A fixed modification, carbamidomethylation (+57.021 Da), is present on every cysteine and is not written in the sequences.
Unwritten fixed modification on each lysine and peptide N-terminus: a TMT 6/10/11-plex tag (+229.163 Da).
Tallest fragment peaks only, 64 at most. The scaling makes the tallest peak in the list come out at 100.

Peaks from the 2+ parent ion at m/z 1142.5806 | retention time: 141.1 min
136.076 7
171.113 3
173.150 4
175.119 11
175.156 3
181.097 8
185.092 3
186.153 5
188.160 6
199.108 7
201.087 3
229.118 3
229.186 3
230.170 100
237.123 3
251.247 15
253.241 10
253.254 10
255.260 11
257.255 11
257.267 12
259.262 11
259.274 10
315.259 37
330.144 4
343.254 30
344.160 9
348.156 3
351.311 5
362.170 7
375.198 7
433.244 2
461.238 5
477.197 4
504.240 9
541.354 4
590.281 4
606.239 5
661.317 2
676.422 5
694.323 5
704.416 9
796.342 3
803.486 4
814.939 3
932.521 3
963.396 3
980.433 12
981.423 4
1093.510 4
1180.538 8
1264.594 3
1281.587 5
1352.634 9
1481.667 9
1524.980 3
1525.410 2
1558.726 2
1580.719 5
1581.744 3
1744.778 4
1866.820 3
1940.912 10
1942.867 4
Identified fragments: {"y1 +R": 175.119, "y3 +AE": 375.198, "y4 +E": 504.240, "y6 +YE": 796.342, "y8 +PS": 980.433, "y9 +L": 1093.510, "y10 +S": 1180.538, "y11 +T": 1281.587, "y12 +A": 1352.634, "y13 +E": 1481.667, "y14 +V": 1580.719, "b1 +L": 343.254, "b3 +PT": 541.354, "b4 +Y": 704.416, "b5 +V": 803.486, "b6 +E": 932.521, "y8-NH3": 963.396, "a1": 315.259, "a4": 676.422, "int. PSY-H2O": 330.144, "int. PTY-H2O": 344.160, "int. PSY": 348.156, "int. PTY": 362.170, "int. PTYV": 461.238, "int. PSYE": 477.197, "int. PTYVE": 590.281, "int. PSYEE": 606.239, "int. PTYVEA": 661.317, "Imm-Y": 136.076, "tag ion": 230.170}
Candidate sequences:
- LPTYVEATSLPSYEEAER (confidence 0.99)
Calculated mass: 2283.1473 Da
Error: -0.3 ppm
Bond coverage: 13 of 17
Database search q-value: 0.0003
Order taken from the database: P2-T3, P11-S12, Y13-E14, A16-E17

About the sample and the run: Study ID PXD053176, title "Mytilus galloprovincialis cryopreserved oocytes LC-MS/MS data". Sample origin: Mytilus galloprovincialis. Sample conditions: material: oocytes; multiplexed conditions: seawater control, DMSO 1.5 M, ethylene glycol 1.5 M, each cryoprotectant with flash freezing or monitored slow freezing; fraction: 3. Enzyme: trypsin. The measurements were made on LTQ Orbitrap Elite.